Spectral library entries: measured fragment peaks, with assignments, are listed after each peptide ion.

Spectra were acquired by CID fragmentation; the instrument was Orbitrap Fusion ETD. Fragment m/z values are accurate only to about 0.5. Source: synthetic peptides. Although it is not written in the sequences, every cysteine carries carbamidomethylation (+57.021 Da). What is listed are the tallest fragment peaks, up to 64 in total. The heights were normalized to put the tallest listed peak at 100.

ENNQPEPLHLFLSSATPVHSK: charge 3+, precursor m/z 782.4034
931.10:100 / 930.49:82 <y17++> /
770.44:45 / 764.53:38 /
773.14:23 / 668.43:21 <y6+> /
921.71:21 / 760.61:20 /
1051.65:20 <y19++> / 771.15:19 /
913.48:18 <y9+> / 739.44:17 <y7+> /
817.57:14 <y15++> / 701.35:14 /
468.16:14 <b4-H2O+> / 567.34:14 <y5+> /
751.61:13 <b13-H2O++> / 708.09:12 <b12-H2O++> /
986.18:12 / 754.57:12 /
763.59:12 / 774.04:11 /
651.51:10 / 761.61:10 /
936.64:10 / 1042.57:10 <b9-NH3+ or y19-H2O++> /
705.28:10 / 689.59:9 /
1050.69:9 / 716.51:9 /
1056.80:9 <b19++> / 434.13:9 /
753.67:9 / 872.11:8 /
738.27:8 / 873.11:8 /
451.24:8 / 669.38:8 <y6+ 13C> /
1041.74:8 / 1057.71:8 /
826.45:8 <y8+> / 750.59:8 /
691.61:7 / 1026.59:7 <y10+> /
765.38:7 / 804.03:7 <b14++> /
1009.65:7 / 914.48:7 <y9+ 13C> /
707.26:7 / 725.33:7 /
699.49:7 / 741.42:7 /
1001.70:7 / 749.58:7 /
881.63:7 / 746.29:6 /
660.46:6 <b11++> / 712.55:6 /
743.55:6 / 1016.52:6 /
956.67:6 / 912.72:6 /
830.53:6 / 742.52:6
How sure: very high

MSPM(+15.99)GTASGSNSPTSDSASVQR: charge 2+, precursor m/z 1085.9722
977.11:100 <y20++> / 1047.49:18 <y10+> /
968.10:16 <y20-H2O++> / 1054.10:14 /
1479.62:11 <y15+> / 1392.60:9 <y14+> /
1134.50:8 <y11+> / 647.39:7 <y6+> /
1067.78:7 / 1068.51:7 /
944.88:6 / 1048.50:5 <y10+ 13C> /
1550.66:5 <y16+> / 1020.56:5 <y21++> /
945.54:4 / 1335.58:4 <y13+> /
1077.02:4 <precursor-H2O++> / 1248.50:4 <y12+> /
1480.59:4 <y15+ 13C> / 1393.57:4 <y14+ 13C> /
849.38:4 <y8+> / 1524.56:4 <b16+> /
1037.32:3 <b11+> / 1106.38:3 <b12-H2O+> /
1045.52:3 / 489.36:3 <y4+> /
1124.38:3 <b12+> / 1044.92:3 /
762.33:3 <y7+> / 1708.73:3 <y18+> /
674.27:3 <b7-H2O+> / 959.07:3 /
978.67:2 / 1135.53:2 <y11+ 13C> /
1551.65:2 <y16+ 13C> / 1306.49:2 /
1996.63:2 / 761.30:2 <b8-H2O+> /
560.44:2 / 905.36:2 <b10-H2O+> /
1021.52:2 / 1019.36:2 <b11-H2O+> /
1336.55:1 <y13+ 13C> / 1664.62:1 <b18-H2O+> /
1709.76:1 <y18+ 13C> / 1036.16:1 /
969.04:1 / 950.36:1 /
648.34:1 <y6+ 13C> / 936.04:1 /
692.29:1 / 1868.66:1 /
906.41:1 <b10-H2O+ 13C> / 1059.48:1 /
743.30:1 / 1107.39:1 /
1525.48:1 <b16+ 13C> / 1050.40:1 /
1682.63:1 <b18+> / 1850.68:1 <b20-H2O+> /
1651.77:1 / 603.19:1 <b6-H2O+> /
818.27:1 <b9-H2O+> / 1011.40:1
How sure: very high

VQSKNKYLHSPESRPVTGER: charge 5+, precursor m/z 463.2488
522.38:100 / 550.01:85 <b9++> /
517.89:79 / 456.54:62 /
545.60:40 / 452.91:36 /
376.75:35 <y10+++> / 564.44:26 <y10++> /
554.40:26 / 405.81:18 <y11+++> /
451.50:16 <y12+++ or y8++> / 543.55:12 <y14+++> /
396.13:9 <b10+++> / 537.50:8 /
540.98:7 / 454.44:7 /
594.05:7 / 440.10:7 /
565.34:6 / 607.92:6 /
228.16:6 <b2+> / 593.19:6 /
516.00:5 / 436.45:4 /
457.52:4 / 584.53:4 /
211.14:4 / 513.29:3 /
618.42:3 / 445.25:3 /
479.90:3 / 380.99:3 /
390.25:3 / 445.85:3 /
624.46:3 / 495.95:3 /
557.07:3 / 441.60:3 /
500.39:3 / 449.60:3 /
535.87:3 / 534.99:3 /
488.96:3 / 551.34:3 /
407.99:2 / 483.20:2 /
552.40:2 / 524.14:2 /
676.50:2 / 443.34:2 <b4+> /
531.29:2 / 623.74:2 /
367.05:2 / 430.80:2 /
608.91:2 / 542.13:2 /
442.38:2 / 448.17:2 /
615.36:2 / 470.91:2 /
403.34:2 / 526.68:2 /
580.26:2 / 384.39:2
How sure: very high